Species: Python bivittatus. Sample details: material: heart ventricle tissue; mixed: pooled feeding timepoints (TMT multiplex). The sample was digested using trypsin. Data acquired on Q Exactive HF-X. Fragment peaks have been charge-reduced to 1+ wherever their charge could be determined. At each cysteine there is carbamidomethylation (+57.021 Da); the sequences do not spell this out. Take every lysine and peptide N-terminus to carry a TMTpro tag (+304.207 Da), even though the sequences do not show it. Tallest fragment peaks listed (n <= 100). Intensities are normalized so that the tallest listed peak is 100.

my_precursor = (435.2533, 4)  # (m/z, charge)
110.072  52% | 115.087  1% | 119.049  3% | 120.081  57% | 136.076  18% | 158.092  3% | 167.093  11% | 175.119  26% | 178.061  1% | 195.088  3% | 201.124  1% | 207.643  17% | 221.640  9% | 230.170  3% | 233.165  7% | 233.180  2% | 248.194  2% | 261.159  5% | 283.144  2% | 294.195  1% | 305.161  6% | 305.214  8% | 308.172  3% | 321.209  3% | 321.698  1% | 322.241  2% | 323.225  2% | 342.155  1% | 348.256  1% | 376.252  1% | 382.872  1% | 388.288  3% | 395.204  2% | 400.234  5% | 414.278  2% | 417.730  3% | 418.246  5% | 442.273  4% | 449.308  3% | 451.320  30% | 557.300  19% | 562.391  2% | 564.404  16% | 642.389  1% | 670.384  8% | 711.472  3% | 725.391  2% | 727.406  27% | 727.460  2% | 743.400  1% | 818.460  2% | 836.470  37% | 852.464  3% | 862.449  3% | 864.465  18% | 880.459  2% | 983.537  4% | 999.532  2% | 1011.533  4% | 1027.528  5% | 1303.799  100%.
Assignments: 110.072 immonium H | 120.081 immonium F | 221.640 b1++ | 233.165 int(FL-CO) | 261.159 int(FL) | 305.214 intact tag | 414.278 a1 | 442.273 b1 | 451.320 y1 | 557.300 b2 | 564.404 y2 | 642.389 a3 | 670.384 b3 | 711.472 y3 | 727.406 b4 | 852.464 a5 | 862.449 b5-H2O | 880.459 b5 | 999.532 a6 | 1027.528 b6
Call: HDLGH[Oxidation]FFLK [medium, 70%]
Measured neutral mass: 1736.984 Da